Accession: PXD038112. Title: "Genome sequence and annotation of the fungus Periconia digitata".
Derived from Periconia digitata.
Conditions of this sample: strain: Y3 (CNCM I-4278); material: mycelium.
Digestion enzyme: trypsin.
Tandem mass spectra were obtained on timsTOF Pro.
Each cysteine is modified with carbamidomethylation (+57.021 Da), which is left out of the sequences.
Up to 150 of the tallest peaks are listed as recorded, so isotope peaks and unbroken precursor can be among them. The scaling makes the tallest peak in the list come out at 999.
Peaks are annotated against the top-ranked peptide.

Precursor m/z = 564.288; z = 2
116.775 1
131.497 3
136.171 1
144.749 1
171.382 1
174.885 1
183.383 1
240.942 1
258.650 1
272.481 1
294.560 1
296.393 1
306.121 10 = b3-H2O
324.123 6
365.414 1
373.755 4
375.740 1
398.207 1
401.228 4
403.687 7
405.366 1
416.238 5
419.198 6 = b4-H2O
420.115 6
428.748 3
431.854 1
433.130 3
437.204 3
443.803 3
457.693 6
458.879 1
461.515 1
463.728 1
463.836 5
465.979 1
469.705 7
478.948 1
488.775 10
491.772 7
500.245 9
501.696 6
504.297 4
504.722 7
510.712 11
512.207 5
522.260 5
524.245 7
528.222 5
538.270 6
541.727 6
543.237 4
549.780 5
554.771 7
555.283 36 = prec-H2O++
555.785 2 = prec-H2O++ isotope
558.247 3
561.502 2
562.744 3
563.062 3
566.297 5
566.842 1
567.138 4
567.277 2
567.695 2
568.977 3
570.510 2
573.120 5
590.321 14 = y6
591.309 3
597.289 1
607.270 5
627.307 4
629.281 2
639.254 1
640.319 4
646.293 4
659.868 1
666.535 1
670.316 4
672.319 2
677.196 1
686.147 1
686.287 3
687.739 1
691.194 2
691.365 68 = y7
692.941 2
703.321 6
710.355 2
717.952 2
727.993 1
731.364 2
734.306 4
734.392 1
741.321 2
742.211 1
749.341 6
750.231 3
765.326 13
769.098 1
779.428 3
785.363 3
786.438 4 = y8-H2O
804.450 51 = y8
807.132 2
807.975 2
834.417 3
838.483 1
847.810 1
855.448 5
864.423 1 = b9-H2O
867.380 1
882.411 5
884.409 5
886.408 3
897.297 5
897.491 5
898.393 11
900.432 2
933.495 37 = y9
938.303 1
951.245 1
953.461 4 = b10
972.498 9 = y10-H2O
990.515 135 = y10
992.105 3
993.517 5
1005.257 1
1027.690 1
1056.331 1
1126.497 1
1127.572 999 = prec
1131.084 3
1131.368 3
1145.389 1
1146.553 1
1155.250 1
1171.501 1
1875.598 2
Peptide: HGEITSASVAR - very high
PTMs: none
Monoisotopic mass: 1126.5731 Da
Intensity explained: 79%
Bonds covered: 6 of 10
From protein: Polyadenylate-binding protein (PDIGIT_LOCUS3702, A0A9W4U8A2)
Protein's organism: Periconia digitata
Neutral mass: 1126.561 Da
Stretches of unproven order: S6-A10